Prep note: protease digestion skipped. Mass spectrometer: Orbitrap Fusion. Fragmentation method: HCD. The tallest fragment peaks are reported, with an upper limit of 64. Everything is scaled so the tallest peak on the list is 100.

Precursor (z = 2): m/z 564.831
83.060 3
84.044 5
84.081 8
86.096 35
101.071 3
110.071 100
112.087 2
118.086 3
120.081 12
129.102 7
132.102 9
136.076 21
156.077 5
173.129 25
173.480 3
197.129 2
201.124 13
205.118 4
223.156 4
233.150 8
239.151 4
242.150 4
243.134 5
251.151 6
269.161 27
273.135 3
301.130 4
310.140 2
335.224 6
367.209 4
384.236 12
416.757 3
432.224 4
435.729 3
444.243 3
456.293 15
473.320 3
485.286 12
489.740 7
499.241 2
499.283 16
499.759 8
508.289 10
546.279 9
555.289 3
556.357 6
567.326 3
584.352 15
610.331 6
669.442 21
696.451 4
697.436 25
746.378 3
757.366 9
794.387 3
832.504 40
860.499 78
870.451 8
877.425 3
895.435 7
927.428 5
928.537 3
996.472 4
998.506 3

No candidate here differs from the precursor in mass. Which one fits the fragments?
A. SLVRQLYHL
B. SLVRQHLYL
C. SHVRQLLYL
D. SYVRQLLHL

A, that is, SLVRQLYHL. Matched fragment ions of the b and y series: 10 for A, 6 for B, 2 for C and 4 for D.

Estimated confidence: very high, 99%
Annotated peaks: 110.071 imm H; 860.499 b7; 832.504 a7; 86.096 imm L/I; 269.161 y2; 173.129 a2; 697.436 b6; 136.076 imm Y; 669.442 a6; 499.283 b8++; 584.352 b5; 456.293 b4; 201.124 b2; 384.236 int(VRQ); 132.102 y1; 556.357 a5; 251.151 y2-H2O; 84.044 imm Q-NH3; 301.130 int(YH); 432.224 y3; 242.150 int(QL); 928.537 y7; 101.071 imm Q; 567.326 b5-NH3; 273.135 int(YH-CO); 112.087 imm R-NH3